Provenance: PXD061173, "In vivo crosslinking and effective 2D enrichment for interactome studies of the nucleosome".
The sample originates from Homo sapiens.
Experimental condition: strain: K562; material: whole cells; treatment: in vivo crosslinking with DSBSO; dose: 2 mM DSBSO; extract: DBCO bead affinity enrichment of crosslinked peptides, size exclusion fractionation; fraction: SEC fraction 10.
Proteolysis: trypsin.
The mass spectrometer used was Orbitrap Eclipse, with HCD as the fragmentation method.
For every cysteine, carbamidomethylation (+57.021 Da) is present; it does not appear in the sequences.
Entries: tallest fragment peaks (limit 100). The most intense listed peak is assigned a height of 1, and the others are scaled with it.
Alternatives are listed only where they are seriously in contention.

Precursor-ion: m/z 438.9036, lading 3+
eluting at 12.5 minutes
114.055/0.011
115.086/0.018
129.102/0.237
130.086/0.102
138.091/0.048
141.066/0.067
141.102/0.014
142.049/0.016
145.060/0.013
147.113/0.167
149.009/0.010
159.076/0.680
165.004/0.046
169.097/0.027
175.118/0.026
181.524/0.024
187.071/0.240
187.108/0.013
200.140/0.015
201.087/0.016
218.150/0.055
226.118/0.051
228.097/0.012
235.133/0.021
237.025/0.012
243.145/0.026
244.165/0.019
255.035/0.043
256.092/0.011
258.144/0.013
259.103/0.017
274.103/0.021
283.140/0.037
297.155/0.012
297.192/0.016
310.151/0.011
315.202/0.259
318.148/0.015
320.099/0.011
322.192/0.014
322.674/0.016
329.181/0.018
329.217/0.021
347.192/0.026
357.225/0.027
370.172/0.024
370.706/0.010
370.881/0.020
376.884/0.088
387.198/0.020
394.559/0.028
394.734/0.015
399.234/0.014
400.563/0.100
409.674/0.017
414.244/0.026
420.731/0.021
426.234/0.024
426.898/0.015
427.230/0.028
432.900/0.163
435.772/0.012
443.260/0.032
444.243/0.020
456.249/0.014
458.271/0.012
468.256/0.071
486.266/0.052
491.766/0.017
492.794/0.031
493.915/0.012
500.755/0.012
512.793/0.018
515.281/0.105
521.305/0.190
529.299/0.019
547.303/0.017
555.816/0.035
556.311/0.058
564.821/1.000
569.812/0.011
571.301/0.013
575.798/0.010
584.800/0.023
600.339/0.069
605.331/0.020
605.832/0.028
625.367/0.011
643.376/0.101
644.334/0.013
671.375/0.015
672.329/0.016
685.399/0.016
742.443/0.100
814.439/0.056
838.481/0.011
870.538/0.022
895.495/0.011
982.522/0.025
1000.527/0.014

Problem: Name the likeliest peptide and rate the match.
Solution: DASGNKVKAEPAK
Match probability: 99%
Runners-up: none close

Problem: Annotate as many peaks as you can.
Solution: 147.113 (y1); 218.150 (y2); 315.202 (y3); 444.243 (y4); 515.281 (y5); 258.144 (y5^2+); 643.376 (y6); 322.192 (y6^2+); 742.443 (y7); 870.538 (y8); 435.772 (y8^2+); 492.794 (y9^2+); 521.305 (y10^2+); 564.821 (y11^2+); 376.884 (y11^3+); 600.339 (y12^2+); 400.563 (y12^3+); 187.071 (b2); 274.103 (b3); 672.329 (b7); 500.755 (b10^2+); 584.800 (b12^2+); 129.102 (y1-H2O); 130.086 (y1-NH3); 200.140 (y2-H2O); 297.192 (y3-H2O); 426.234 (y4-H2O); 625.367 (y6-H2O); 512.793 (y10-NH3^2+); 555.816 (y11-H2O^2+); 556.311 (y11-NH3^2+); 256.092 (b3-H2O); 427.230 (b9-H2O^2+); 575.798 (b12-H2O^2+); 159.076 (a2); 644.334 (a7); 432.900 (precursor-H2O^3+); 141.102 (internal PA-CO); 145.060 (internal SG); 169.097 (internal PA); 201.087 (internal AE); 243.145 (internal NK); 259.103 (internal SGN); 329.181 (internal KAE); 387.198 (internal SGNK); 399.234 (internal GNKV)